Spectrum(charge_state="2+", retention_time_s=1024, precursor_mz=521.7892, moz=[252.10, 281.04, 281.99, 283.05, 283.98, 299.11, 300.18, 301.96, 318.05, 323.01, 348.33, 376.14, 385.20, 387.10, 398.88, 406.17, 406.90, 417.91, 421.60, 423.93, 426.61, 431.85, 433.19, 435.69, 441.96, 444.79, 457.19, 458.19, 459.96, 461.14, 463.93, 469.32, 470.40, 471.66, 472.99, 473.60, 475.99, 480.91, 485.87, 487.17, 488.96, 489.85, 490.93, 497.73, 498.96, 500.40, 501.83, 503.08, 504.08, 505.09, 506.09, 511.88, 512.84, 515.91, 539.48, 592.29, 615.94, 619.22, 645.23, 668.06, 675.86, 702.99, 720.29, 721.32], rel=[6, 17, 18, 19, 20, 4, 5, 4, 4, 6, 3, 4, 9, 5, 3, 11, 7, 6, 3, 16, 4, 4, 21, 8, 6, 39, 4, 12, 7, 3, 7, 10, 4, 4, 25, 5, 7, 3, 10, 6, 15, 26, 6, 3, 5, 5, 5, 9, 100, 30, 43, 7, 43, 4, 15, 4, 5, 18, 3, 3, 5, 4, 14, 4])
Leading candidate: PGPATDAGK[TMT6plex] (prob. 99%)
Molecular formula: C42[13C]4H76N11[15N]O15 | Calculated monoisotopic mass: 1041.5658 Da | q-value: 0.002
Fragment annotation: 376.14: y1+, 433.19: y2+, 504.08: y3+, 619.22: y4+, 720.29: y5+, 444.79: y7++, 252.10: b3+, 323.01: b4+, 423.93: b5+, 406.17: b5-H2O+, 512.84: precursor-H2O++, 505.09: y3+ 13C, 721.32: y5+ 13C

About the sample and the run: Origin (species): Homo sapiens. Conditions of this sample: strain: SH-SY5Y; material: cell lysate; extract: streptavidin enrichment of probe-labelled proteins. Enzymatic digestion was performed using trypsin. Recorded with CID fragmentation (instrument: Orbitrap Fusion Lumos). Expect fragment mass errors of up to 0.5 m/z.